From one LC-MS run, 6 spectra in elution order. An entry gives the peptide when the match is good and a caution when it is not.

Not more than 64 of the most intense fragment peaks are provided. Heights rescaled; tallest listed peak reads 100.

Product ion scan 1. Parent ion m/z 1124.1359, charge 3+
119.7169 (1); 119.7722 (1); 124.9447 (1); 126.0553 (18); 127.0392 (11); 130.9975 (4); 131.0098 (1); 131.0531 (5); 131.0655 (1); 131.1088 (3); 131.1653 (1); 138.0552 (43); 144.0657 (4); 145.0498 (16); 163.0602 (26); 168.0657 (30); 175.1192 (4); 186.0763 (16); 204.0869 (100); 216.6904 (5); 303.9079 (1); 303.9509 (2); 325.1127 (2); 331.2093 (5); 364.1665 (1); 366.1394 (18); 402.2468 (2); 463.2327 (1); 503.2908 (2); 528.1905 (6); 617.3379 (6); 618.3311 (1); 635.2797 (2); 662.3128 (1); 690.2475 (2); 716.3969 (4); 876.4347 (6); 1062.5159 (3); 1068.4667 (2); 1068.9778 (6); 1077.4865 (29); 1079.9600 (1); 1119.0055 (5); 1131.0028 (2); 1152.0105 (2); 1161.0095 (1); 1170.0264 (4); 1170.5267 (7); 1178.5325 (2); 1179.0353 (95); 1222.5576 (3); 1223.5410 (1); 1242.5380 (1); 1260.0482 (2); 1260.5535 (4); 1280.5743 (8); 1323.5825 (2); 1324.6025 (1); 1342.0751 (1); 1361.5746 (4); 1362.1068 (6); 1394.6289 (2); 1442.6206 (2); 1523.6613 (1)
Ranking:
- AKQC[+57.0215]N[+1216.4229]GTATC[+57.0215]WC[+57.0215]VNTAGVR - very likely
Chemical formula: C132H216N32O64S3; Explained intensity: 72%; Backbone bonds with an ion: 11 of 18; Measured neutral mass: 3369.386 Da
Labelled peaks:
m/z 138.0552: HexNAc fragment oxonium
m/z 144.0657: HexNAc fragment oxonium
m/z 168.0657: HexNAc-2H2O oxonium
m/z 175.1192: y1
m/z 186.0763: HexNAc-H2O oxonium
m/z 204.0869: HexNAc oxonium
m/z 331.2093: y3
m/z 366.1394: HexHexNAc oxonium
m/z 402.2468: y4
m/z 503.2908: y5
m/z 528.1905: Hex2HexNAc oxonium
m/z 617.3379: y6
m/z 716.3969: y7
m/z 876.4347: y8
m/z 1062.5159: y9
m/z 1077.4865: Y0^2
m/z 1179.0353: Y1^2
m/z 1222.5576: y10
m/z 1280.5743: Y2^2
m/z 1323.5825: y11
m/z 1361.5746: Y3^2
m/z 1394.6289: y12
m/z 1442.6206: Y4^2
m/z 1523.6613: Y5^2

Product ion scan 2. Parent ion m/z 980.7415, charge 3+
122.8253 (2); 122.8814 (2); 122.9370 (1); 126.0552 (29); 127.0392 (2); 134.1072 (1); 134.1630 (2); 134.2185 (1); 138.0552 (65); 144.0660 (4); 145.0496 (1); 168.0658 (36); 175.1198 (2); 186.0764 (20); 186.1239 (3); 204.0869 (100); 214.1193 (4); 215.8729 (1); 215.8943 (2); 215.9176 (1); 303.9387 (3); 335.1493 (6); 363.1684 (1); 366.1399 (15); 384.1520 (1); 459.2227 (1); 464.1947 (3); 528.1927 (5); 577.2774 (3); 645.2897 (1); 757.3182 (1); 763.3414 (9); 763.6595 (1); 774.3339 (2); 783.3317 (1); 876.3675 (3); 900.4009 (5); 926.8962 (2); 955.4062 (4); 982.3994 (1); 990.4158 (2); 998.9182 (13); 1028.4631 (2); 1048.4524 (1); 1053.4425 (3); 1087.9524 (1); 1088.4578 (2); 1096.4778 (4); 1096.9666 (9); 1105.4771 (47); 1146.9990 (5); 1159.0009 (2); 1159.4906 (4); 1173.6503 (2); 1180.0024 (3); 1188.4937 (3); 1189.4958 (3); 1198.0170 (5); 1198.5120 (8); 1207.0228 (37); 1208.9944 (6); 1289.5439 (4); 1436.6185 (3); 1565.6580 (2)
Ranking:
- N[+730.2644]VSGTWEFTC[+57.0215]QHGELEC[+57.0215]R - very likely
Chemical formula: C120H182N30O52S2; Explained intensity: 79%; Backbone bonds with an ion: 16 of 17; Measured neutral mass: 2939.203 Da
Labelled peaks:
m/z 138.0552: HexNAc fragment oxonium
m/z 144.0660: HexNAc fragment oxonium
m/z 168.0658: HexNAc-2H2O oxonium
m/z 175.1198: y1
m/z 186.0764: HexNAc-H2O oxonium
m/z 186.1239: a2
m/z 204.0869: HexNAc oxonium
m/z 214.1193: b2
m/z 335.1493: y2
m/z 366.1399: HexHexNAc oxonium
m/z 459.2227: b5
m/z 464.1947: y3
m/z 528.1927: Hex2HexNAc oxonium
m/z 577.2774: y4
m/z 757.3182: b7-NH3
m/z 763.3414: y6
m/z 774.3339: b7
m/z 783.3317: y12^2
m/z 876.3675: y13^2
m/z 900.4009: y7
m/z 926.8962: y14^2
m/z 955.4062: y15^2
m/z 990.4158: y16-NH3^2
m/z 998.9182: y16^2
m/z 1028.4631: y8
m/z 1048.4524: y17^2
m/z 1105.4771: Y0^2
m/z 1188.4937: y9
m/z 1189.4958: y9 13C
m/z 1207.0228: Y1^2
m/z 1289.5439: y10
m/z 1436.6185: y11
m/z 1565.6580: y12

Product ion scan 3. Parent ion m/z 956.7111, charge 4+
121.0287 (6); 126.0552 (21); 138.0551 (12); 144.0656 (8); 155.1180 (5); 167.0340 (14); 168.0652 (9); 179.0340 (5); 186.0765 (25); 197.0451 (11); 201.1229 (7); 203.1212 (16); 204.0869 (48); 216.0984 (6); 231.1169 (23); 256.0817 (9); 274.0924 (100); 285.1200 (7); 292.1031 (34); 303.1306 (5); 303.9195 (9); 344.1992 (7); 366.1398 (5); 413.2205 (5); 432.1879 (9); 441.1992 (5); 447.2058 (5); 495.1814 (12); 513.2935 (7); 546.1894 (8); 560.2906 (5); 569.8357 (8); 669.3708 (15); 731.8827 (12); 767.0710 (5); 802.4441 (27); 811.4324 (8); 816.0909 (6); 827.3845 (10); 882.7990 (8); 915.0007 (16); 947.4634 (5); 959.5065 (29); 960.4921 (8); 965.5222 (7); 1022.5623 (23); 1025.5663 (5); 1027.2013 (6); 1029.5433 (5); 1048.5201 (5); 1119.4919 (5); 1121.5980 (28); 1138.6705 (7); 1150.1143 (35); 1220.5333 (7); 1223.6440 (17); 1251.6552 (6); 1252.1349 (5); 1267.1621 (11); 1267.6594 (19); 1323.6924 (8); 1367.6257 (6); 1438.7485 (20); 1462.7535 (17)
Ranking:
- VMLSFGPSGATPQPPGVDLPSPSRPEKK, carrying O-linked sugar of composition HexNAc1Hex1NeuAc2 (+947.323 Da) at an undetermined site - very likely
Measured neutral mass: 3822.815 Da
Labelled peaks:
m/z 138.0551: HexNAc fragment oxonium
m/z 144.0656: HexNAc fragment oxonium
m/z 168.0652: HexNAc-2H2O oxonium
m/z 186.0765: HexNAc-H2O oxonium
m/z 201.1229: int LS
m/z 203.1212: a2
m/z 204.0869: HexNAc oxonium
m/z 216.0984: int SGA
m/z 231.1169: b2
m/z 274.0924: NeuAc-H2O oxonium
m/z 292.1031: NeuAc oxonium
m/z 344.1992: b3
m/z 366.1398: HexHexNAc oxonium
m/z 413.2205: b4-H2O
m/z 513.2935: y9^2
m/z 560.2906: b5-H2O
m/z 569.8357: y10^2
m/z 767.0710: y23^3
m/z 802.4441: y15^2
m/z 816.0909: y24^3
m/z 882.7990: y26^3
m/z 915.0007: y17^2
m/z 947.4634: b10
m/z 959.5065: Y0^3
m/z 965.5222: y18^2
m/z 1025.5663: y9
m/z 1027.2013: Y1^3
m/z 1029.5433: y20^2
m/z 1048.5201: b11
m/z 1121.5980: y22^2
m/z 1138.6705: y10
m/z 1150.1143: y23^2
m/z 1223.6440: y24^2
m/z 1267.1621: y25^2
m/z 1267.6594: y25^2 13C
m/z 1323.6924: y26^2
m/z 1438.7485: Y0^2

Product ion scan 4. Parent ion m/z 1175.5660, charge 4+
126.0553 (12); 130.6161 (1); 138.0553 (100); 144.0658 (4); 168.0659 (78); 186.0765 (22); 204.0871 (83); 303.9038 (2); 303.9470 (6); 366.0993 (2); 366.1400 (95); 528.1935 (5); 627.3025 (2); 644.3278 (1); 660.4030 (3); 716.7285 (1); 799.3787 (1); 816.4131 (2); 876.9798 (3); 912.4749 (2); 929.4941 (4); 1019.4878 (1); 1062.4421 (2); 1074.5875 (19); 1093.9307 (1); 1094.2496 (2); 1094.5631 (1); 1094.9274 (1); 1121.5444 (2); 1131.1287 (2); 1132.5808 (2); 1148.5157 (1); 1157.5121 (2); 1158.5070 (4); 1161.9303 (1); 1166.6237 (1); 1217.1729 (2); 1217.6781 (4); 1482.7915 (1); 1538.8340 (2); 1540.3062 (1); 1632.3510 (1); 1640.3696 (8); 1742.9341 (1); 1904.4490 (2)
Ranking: none found
Measured neutral mass: 4698.235 Da

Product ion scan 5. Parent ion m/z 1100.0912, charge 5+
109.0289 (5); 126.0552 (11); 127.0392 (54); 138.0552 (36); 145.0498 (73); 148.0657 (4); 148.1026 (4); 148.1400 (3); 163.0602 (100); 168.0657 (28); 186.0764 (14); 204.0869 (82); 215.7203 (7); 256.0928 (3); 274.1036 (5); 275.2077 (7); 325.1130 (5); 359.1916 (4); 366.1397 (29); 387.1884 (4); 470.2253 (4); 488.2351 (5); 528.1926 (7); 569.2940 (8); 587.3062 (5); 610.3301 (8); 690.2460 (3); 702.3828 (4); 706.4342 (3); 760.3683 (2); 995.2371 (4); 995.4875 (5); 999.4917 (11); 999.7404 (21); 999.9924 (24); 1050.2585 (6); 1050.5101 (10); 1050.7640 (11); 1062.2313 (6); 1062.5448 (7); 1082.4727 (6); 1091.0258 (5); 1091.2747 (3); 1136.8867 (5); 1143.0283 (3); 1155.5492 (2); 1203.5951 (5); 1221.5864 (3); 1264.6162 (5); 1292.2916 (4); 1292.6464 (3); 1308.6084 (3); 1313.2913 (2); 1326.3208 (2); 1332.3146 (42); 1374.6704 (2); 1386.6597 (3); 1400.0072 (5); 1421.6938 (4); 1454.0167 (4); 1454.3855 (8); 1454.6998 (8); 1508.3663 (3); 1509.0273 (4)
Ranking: no peptide assigned
Measured neutral mass: 5495.420 Da

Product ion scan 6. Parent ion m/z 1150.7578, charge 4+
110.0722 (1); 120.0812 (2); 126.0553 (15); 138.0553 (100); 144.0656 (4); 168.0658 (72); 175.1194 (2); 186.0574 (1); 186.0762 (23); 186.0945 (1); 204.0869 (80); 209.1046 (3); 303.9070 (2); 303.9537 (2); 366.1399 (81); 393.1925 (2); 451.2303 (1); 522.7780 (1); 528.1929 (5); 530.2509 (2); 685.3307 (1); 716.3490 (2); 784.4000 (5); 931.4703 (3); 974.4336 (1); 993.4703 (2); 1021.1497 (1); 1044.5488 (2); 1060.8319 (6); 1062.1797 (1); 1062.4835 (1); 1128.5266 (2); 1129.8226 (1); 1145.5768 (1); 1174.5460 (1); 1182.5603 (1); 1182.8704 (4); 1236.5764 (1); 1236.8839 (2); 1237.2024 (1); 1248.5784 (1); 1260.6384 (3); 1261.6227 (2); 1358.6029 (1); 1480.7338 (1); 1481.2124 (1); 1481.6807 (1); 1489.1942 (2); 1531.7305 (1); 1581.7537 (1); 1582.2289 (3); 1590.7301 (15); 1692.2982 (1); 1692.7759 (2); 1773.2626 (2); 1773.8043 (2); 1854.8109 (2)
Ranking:
- HAELSFVFLTDGVTGN[+1622.5816]DSLEESVHSMR - very likely
Chemical formula: C190H299N39O90S; Explained intensity: 89%; Backbone bonds with an ion: 14 of 26; Measured neutral mass: 4599.002 Da
Labelled peaks:
m/z 110.0722: H immonium
m/z 120.0812: F immonium
m/z 138.0553: HexNAc fragment oxonium
m/z 144.0656: HexNAc fragment oxonium
m/z 168.0658: HexNAc-2H2O oxonium
m/z 175.1194: y1
m/z 186.0762: HexNAc-H2O oxonium
m/z 204.0869: HexNAc oxonium
m/z 209.1046: b2
m/z 366.1399: HexHexNAc oxonium
m/z 393.1925: y3
m/z 451.2303: b4
m/z 522.7780: b9^2
m/z 528.1929: Hex2HexNAc oxonium
m/z 530.2509: y4
m/z 685.3307: b6
m/z 716.3490: y6
m/z 784.4000: b7
m/z 931.4703: b8
m/z 974.4336: y8
m/z 993.4703: b19-H2O^2
m/z 1044.5488: b9
m/z 1060.8319: Y1^3
m/z 1128.5266: Y2^3
m/z 1145.5768: b10
m/z 1174.5460: y10
m/z 1182.5603: Y3^3
m/z 1236.5764: Y4^3
m/z 1260.6384: b11
m/z 1489.1942: Y0^2
m/z 1590.7301: Y1^2
m/z 1692.2982: Y2^2

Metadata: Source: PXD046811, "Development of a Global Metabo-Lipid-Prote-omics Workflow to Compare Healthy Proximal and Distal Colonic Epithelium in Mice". The sample material stems from Mus musculus. Proteins were proteolysed with trypsin. Measured on Q Exactive HF-X (HCD).